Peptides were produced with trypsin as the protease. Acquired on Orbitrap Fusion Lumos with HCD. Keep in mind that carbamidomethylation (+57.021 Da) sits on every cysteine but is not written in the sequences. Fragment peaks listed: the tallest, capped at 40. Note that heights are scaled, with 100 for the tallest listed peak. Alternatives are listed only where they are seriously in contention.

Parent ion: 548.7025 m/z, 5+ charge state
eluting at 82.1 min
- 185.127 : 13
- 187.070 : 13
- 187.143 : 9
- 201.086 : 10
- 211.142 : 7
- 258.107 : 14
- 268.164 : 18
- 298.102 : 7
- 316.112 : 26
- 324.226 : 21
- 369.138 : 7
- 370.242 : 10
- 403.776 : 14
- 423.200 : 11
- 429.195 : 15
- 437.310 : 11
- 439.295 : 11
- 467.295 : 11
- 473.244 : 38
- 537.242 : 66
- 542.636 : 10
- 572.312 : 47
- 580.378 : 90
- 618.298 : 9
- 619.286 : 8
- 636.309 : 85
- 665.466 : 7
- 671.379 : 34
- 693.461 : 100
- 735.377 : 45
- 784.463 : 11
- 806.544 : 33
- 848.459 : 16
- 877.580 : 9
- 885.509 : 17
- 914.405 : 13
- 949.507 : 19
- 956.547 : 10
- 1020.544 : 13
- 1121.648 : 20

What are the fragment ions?
185.127: internal-IA, 187.070: internal-EG, 201.086: internal-AE, 211.142: internal-PL, 258.107: internal-GEA, 298.102: internal-AED-H2O, 316.112: internal-AED, 324.226: internal-PLL, 403.776: b_8++, 423.200: y_3, 429.195: internal-IAED, 437.310: internal-PLLI, 439.295: b_9++, 467.295: b_5, 473.244: y_4-CH4SO, 537.242: y_4, 572.312: y_5-CH4SO, 580.378: b_6, 618.298: y_5-H2O, 619.286: y_5-NH3, 636.309: y_5, 665.466: a_7, 671.379: y_6-CH4SO, 693.461: b_7, 735.377: y_6, 784.463: y_7-CH4SO, 806.544: b_8, 848.459: y_7, 877.580: b_9, 885.509: y_8-CH4SO, 949.507: y_8, 956.547: y_9-CH4SO, 1020.544: y_9, 1121.648: b_11

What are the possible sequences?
{"AGKPLLIIAEDVEGEALATLVVNTM[Oxidation]R": "99%"}